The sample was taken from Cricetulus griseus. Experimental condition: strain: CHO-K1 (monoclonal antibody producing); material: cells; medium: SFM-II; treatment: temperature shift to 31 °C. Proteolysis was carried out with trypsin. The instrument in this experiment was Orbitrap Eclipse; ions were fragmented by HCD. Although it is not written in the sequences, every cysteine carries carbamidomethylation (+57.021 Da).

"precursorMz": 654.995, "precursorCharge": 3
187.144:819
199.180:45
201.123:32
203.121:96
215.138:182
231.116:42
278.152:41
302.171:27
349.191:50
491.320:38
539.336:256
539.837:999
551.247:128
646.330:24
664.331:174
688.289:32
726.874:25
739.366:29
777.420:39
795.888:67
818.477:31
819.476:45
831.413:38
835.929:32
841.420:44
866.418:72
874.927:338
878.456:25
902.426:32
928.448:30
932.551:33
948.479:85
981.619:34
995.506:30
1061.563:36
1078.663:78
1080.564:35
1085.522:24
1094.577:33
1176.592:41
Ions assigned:
mz,ion
278.152,y2
349.191,y3
551.247,y5
664.331,y6
777.420,y7
948.479,y9
1061.563,y10
1176.592,y11
795.888,y15^2+
831.413,y16^2+
874.927,y17^2+
215.138,b2
302.171,b3
902.426,b9
646.330,y6-H2O
866.418,y17-NH3^2+
187.144,a2
201.123,IS internal
Proposed sequence: TISANGDKDIGNIISDAMK
P(correct): 99%
Modifications: none; Molecular formula: C81H139N23O31S; Bond coverage: 11 of 18; Observed mass: 1961.963 Da; Cleavage: one end was not made by the enzyme; Order not shown by the fragments: T1-I2, N5-K8, G11-N12, S15-D16, M18-K19